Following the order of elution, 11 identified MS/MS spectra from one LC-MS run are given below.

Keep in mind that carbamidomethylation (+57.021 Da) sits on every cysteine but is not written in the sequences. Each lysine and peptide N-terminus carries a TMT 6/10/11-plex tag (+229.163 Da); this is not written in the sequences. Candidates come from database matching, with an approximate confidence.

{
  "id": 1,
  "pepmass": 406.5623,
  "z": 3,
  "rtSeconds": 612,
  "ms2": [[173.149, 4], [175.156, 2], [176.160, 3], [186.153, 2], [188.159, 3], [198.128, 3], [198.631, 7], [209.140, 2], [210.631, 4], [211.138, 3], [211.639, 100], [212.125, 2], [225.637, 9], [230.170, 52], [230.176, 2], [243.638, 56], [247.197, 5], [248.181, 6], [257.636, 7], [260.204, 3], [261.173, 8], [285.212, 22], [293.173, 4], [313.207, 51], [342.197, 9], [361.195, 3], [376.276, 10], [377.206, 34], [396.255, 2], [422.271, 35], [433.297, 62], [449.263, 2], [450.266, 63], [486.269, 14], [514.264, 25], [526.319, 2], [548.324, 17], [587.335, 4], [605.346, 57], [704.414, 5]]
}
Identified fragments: 376.276 = y1 +K, 433.297 = y2 +G, 548.324 = y3 +D, 605.346 = y4 +G, 704.414 = y5 +V, 377.206 = b1 +M(+15.99), 514.264 = b2 +H, 257.636 = b2²⁺, 587.335 = y4-H2O, 450.266 = b2-CH4SO, 486.269 = a2, 230.170 = whole tag
Matches:
1) M(+15.99)HVGDGK [0.99]
Mods: oxidation on M1
Cleavages seen: 6 of 6
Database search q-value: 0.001
Measured neutral mass: 1216.665 Da
Residues the ladder does not order: none

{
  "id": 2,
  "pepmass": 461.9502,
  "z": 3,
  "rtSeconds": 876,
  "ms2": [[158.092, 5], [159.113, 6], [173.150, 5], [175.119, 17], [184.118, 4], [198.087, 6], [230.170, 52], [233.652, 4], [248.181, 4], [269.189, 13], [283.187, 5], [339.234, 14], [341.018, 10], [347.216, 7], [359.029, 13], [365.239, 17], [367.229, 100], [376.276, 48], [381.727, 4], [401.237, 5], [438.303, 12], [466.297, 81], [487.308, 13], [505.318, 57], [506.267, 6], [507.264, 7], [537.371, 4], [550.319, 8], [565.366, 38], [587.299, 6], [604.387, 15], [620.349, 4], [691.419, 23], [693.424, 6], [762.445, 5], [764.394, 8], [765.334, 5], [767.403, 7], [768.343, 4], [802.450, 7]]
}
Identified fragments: 376.276 = y1 +K, 505.318 = y2 +E, 604.387 = y3 +V, 691.419 = y4 +S, 367.229 = b1 +H, 184.118 = b1²⁺, 466.297 = b2 +V, 233.652 = b2²⁺, 565.366 = b3 +V, 283.187 = b3²⁺, 693.424 = b4 +Q, 347.216 = b4²⁺, 487.308 = y2-H2O, 802.450 = y5-NH3, 401.237 = y5-H2O²⁺, 762.445 = b5-H2O, 381.727 = b5-H2O²⁺, 339.234 = a1, 438.303 = a2, 537.371 = a3, 230.170 = whole tag
Matches:
1) HVVQSVEK [0.99]
Mods: only the fixed ones
Cleavages seen: 7 of 7
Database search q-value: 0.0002
Measured neutral mass: 1382.829 Da
Residues the ladder does not order: none

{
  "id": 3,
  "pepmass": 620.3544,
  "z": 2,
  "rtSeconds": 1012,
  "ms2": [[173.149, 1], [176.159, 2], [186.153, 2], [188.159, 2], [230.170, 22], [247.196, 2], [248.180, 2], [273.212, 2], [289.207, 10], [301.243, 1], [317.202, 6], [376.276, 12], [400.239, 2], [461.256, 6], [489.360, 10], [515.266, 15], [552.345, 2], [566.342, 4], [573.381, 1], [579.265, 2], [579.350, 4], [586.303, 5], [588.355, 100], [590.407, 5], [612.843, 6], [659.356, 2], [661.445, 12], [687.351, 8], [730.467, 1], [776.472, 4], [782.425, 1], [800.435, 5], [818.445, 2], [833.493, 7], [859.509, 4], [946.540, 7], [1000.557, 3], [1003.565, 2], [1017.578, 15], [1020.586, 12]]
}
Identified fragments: 376.276 = y1 +K, 489.360 = y2 +L, 590.407 = y3 +T, 661.445 = y4 +A, 776.472 = y5 +D, 317.202 = b1 +S, 579.265 = b3 +M(+15.99)D, 573.381 = y3-NH3, 859.509 = y6-CH4SO, 400.239 = b2-CH4SO, 515.266 = b3-CH4SO, 586.303 = b4-CH4SO, 687.351 = b5-CH4SO, 800.435 = b6-CH4SO, 289.207 = a1, 588.355 = precursor-CH4SO²⁺, 230.170 = whole tag
Matches:
1) SM(+15.99)DATLK [0.99]
Mods: oxidation on M2
Cleavages seen: 6 of 6
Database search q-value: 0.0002
Measured neutral mass: 1238.694 Da
Residues the ladder does not order: none

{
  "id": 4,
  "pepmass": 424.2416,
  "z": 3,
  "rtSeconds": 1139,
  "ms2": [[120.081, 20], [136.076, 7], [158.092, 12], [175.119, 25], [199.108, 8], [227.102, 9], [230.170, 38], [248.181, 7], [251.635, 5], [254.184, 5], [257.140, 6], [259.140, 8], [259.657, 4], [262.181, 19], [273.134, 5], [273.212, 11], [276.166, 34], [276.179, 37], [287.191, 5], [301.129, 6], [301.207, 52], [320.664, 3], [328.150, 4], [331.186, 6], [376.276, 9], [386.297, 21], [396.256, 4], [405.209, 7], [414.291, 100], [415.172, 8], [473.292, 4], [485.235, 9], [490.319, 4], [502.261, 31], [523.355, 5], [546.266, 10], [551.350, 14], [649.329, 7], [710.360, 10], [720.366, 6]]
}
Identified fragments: 175.119 = y1 +R, 276.166 = y2 +T, 405.209 = y3 +E, 502.261 = y4 +P, 251.635 = y4²⁺, 649.329 = y5 +F, 720.366 = y6 +A, 301.207 = b1 +A, 414.291 = b2 +I, 551.350 = b3 +H, 276.179 = b3²⁺, 158.092 = y1-NH3, 259.140 = y2-NH3, 485.235 = y4-NH3, 273.212 = a1, 386.297 = a2, 523.355 = a3, 199.108 = int. PE-CO, 227.102 = int. PE, 328.150 = int. PET, 120.081 = immonium F, 230.170 = whole tag
Matches:
1) AIHAFPETR [0.99]
Mods: only the fixed ones
Cleavages seen: 8 of 8
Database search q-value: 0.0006
Measured neutral mass: 1269.703 Da
Residues the ladder does not order: none

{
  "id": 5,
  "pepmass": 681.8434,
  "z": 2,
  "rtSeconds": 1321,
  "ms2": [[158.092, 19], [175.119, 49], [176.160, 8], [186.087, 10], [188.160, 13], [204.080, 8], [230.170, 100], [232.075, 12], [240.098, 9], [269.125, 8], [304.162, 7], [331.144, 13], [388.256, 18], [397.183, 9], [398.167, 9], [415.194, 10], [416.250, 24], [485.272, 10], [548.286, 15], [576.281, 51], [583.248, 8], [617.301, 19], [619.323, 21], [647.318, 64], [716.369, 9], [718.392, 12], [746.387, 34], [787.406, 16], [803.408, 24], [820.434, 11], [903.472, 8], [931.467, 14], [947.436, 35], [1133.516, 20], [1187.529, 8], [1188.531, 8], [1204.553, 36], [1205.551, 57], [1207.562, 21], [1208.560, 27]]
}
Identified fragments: 175.119 = y1 +R, 304.162 = y2 +E, 617.301 = y5 +GQQ, 716.369 = y6 +V, 787.406 = y7 +A, 947.436 = y8 +C, 416.250 = b1 +W, 576.281 = b2 +C, 647.318 = b3 +A, 746.387 = b4 +V, 803.408 = b5 +G, 931.467 = b6 +Q, 158.092 = y1-NH3, 415.194 = y3-NH3, 388.256 = a1, 548.286 = a2, 619.323 = a3, 718.392 = a4, 903.472 = a6, 186.087 = int. GQ, 204.080 = int. CA-CO, 232.075 = int. CA, 331.144 = int. CAV, 230.170 = whole tag
Matches:
1) WCAVGQQER [0.99]
Mods: only the fixed ones
Cleavages seen: 8 of 8
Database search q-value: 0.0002
Measured neutral mass: 1361.672 Da
Residues the ladder does not order: none

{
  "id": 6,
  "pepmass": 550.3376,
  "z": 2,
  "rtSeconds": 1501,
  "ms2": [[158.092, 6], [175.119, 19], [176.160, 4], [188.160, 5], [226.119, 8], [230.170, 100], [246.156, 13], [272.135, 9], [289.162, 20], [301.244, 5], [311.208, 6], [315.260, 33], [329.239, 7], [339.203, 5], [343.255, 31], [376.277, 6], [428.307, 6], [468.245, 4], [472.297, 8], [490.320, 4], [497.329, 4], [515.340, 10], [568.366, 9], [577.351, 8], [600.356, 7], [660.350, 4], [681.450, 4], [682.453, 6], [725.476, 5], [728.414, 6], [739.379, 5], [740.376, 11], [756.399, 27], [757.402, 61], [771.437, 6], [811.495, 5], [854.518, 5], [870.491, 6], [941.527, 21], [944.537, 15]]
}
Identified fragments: 175.119 = y1 +R, 246.156 = y2 +A, 771.437 = y7, 329.239 = b1 +V, 428.307 = b2 +V, 515.340 = b3 +S, 725.476 = b5 +PL, 854.518 = b6 +E, 158.092 = y1-NH3, 497.329 = b3-H2O, 301.244 = a1, 230.170 = whole tag
Matches:
1) VVSPLEAR [0.99]
Mods: only the fixed ones
Cleavages seen: 6 of 7
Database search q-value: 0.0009
Measured neutral mass: 1098.661 Da
Residues the ladder does not order: P4-L5

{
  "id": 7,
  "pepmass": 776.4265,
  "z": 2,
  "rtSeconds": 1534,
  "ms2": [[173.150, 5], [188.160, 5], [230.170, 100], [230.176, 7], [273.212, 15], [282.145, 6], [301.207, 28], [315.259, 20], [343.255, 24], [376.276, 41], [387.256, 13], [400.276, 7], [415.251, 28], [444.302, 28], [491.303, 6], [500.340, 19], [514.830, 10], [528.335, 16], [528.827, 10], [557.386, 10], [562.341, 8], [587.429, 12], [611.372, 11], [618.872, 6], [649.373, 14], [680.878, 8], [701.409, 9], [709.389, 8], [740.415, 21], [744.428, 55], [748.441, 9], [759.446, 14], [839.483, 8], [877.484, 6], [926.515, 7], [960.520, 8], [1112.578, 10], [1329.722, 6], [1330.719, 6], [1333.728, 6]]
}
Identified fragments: 376.276 = y1 +K, 491.303 = y2 +D, 562.341 = y3 +A, 649.373 = y4 +S, 748.441 = y5 +V, 877.484 = y6 +E, 301.207 = b1 +A, 415.251 = b2 +N, 528.335 = b3 +L, 960.520 = y7-CH4SO, 611.372 = b4-CH4SO, 740.415 = b5-CH4SO, 839.483 = b6-CH4SO, 926.515 = b7-CH4SO, 1112.578 = b9-CH4SO, 273.212 = a1, 387.256 = a2, 500.340 = a3, 744.428 = precursor-CH4SO²⁺, 230.170 = whole tag
Matches:
1) ANLM(+15.99)EVSADK [0.99]
Mods: oxidation on M4
Cleavages seen: 9 of 9
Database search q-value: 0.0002
Measured neutral mass: 1550.838 Da
Residues the ladder does not order: none

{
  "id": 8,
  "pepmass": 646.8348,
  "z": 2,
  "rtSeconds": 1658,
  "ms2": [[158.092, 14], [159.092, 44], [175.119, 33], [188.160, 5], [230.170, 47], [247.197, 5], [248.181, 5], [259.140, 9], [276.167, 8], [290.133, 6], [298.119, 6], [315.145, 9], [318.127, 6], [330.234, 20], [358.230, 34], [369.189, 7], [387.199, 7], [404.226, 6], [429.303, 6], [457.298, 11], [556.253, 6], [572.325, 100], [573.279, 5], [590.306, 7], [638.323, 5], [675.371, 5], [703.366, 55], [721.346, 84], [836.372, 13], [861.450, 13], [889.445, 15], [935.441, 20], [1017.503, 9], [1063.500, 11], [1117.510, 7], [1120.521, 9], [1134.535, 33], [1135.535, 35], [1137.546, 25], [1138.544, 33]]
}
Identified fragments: 175.119 = y1 +R, 276.167 = y2 +T, 404.226 = y3 +Q, 590.306 = y4 +W, 721.346 = y5 +M, 836.372 = y6 +D, 935.441 = y7 +V, 358.230 = b1 +Q, 457.298 = b2 +V, 572.325 = b3 +D, 703.366 = b4 +M, 889.445 = b5 +W, 1017.503 = b6 +Q, 158.092 = y1-NH3, 259.140 = y2-NH3, 387.199 = y3-NH3, 573.279 = y4-NH3, 330.234 = a1, 429.303 = a2, 675.371 = a4, 861.450 = a5, 638.323 = precursor-NH3²⁺, 290.133 = int. MW-CO, 315.145 = int. WQ, 318.127 = int. MW, 159.092 = immonium W, 230.170 = whole tag
Matches:
1) QVDMWQTR [0.99]
Mods: only the fixed ones
Cleavages seen: 7 of 7
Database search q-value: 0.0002
Measured neutral mass: 1291.655 Da
Residues the ladder does not order: none

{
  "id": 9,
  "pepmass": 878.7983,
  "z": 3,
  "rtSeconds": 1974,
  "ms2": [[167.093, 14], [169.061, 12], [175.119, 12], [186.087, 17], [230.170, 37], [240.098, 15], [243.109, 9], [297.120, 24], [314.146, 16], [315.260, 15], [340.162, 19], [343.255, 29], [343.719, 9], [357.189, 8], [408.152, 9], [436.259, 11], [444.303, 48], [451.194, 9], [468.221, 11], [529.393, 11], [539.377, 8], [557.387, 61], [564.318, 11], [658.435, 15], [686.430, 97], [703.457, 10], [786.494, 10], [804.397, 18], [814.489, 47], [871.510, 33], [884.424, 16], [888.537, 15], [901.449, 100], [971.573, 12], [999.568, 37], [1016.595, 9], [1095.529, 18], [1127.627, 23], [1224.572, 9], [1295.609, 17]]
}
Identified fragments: 175.119 = y1 +R, 804.397 = y8, 901.449 = y9 +P, 1095.529 = y11 +GH, 1224.572 = y12 +E, 1295.609 = y13 +A, 343.255 = b1 +L, 444.303 = b2 +T, 557.387 = b3 +L, 686.430 = b4 +E, 814.489 = b5 +Q, 871.510 = b6 +G, 999.568 = b7 +Q, 1127.627 = b8 +Q, 884.424 = y9-NH3, 539.377 = b3-H2O, 315.260 = a1, 529.393 = a3, 658.435 = a4, 786.494 = a5, 971.573 = a7, 186.087 = int. QG, 243.109 = int. NQ, 314.146 = int. QGQ, 340.162 = int. PGAN, 468.221 = int. PGANQ, 230.170 = whole tag
Matches:
1) LTLEQGQQLVAEGHPGANQASTR [0.99]
Mods: only the fixed ones
Cleavages seen: 14 of 22
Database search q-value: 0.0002
Measured neutral mass: 2633.373 Da
Residues the ladder does not order: L9-V10, G13-H14, G16-T22

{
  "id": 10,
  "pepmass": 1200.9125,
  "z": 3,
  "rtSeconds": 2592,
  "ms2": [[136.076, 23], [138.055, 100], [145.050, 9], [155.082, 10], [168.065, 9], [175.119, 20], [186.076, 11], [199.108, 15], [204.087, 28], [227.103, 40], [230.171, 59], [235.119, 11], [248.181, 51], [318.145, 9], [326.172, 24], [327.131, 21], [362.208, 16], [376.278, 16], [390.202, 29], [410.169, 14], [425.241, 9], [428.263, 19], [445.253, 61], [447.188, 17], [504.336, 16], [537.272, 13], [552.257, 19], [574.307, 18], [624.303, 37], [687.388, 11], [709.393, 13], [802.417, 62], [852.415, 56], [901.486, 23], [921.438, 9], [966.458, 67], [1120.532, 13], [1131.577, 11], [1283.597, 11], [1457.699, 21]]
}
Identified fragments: 175.119 = y1 +R, 445.253 = y4 +GNV, 1131.577 = y12, 1457.699 = y16, 390.202 = b1 +C, 537.272 = b2 +F, 624.303 = b3 +S, 852.415 = b5 +ID, 966.458 = b6 +N, 1120.532 = b8 +PG, 1283.597 = b9 +Y, 362.208 = a1, 318.145 = int. PGY, 326.172 = int. PEV, 327.131 = int. DNP, 425.241 = int. PEVV, 447.188 = int. PGYE, 136.076 = immonium Y, 230.171 = whole tag
Matches:
1) CFSIDNPGYEPEVVAVHPGGDTVAVGGSDGNVR [0.90]
Mods: only the fixed ones
Cleavages seen: 11 of 32
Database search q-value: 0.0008
Measured neutral mass: 3599.716 Da
Residues the ladder does not order: I4-D5, P7-G8, E10-H17, P18-D21, T22-D29, G30-V32

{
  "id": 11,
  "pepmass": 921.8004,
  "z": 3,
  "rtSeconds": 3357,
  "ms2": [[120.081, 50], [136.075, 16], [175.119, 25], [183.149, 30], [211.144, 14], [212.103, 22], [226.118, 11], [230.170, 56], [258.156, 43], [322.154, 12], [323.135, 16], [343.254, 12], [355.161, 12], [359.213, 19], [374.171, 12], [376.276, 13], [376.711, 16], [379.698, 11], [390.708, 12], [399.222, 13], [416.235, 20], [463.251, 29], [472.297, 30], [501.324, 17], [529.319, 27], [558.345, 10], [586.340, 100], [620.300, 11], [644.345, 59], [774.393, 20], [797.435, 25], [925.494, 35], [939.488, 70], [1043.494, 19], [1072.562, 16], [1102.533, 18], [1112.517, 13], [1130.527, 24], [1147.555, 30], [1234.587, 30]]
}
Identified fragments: 175.119 = y1 +R, 322.154 = y2 +M(+15.99), 343.254 = b1 +I, 472.297 = b2 +E, 586.340 = b3 +N, 797.435 = b5 +PN, 925.494 = b6 +Q, 1072.562 = b7 +F, 258.156 = y2-CH4SO, 939.488 = y8-CH4SO, 558.345 = a3, 355.161 = int. PQE, 120.081 = immonium F, 136.075 = immonium Y, 230.170 = whole tag
Matches:
1) IENPNQFVPLYTDPQEVLDM(+15.99)R [0.90]
Mods: oxidation on M20
Cleavages seen: 8 of 20
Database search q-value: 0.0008
Measured neutral mass: 2762.379 Da
Residues the ladder does not order: P4-N5, V8-D19

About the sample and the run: In terms of species, the sample is from Rattus norvegicus. Experimental condition: material: whole brain. Protease used: trypsin. Spectra were recorded on Orbitrap Fusion using HCD fragmentation.